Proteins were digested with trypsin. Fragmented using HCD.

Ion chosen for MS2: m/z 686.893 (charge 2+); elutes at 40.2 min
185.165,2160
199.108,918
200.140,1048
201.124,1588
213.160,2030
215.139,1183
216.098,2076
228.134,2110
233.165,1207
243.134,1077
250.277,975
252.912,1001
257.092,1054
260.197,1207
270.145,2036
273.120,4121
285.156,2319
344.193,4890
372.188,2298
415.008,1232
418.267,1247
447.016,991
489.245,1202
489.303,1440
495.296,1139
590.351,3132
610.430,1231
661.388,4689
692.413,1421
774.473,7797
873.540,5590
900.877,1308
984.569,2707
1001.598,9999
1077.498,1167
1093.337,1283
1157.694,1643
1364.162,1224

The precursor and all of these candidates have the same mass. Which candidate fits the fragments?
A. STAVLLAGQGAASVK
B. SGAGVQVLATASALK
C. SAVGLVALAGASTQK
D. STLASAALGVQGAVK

B - SGAGVQVLATASALK.

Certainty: very high, 99%
Annotated peaks:
y2 +LK	260.197
y4 +SA	418.267
y5 +A	489.303
y6 +T	590.351
y7 +A	661.388
y8 +L	774.473
y9 +V	873.540
y10 +Q	1001.598
y12 +GV	1157.694
b3 +SGA	216.098
b4 +G	273.120
b5 +V	372.188
y10-NH3	984.569
a5	344.193
int. VL-CO	185.165
int. VQ-CO	200.140
int. VL	213.160
int. VQ	228.134
int. GVQ	285.156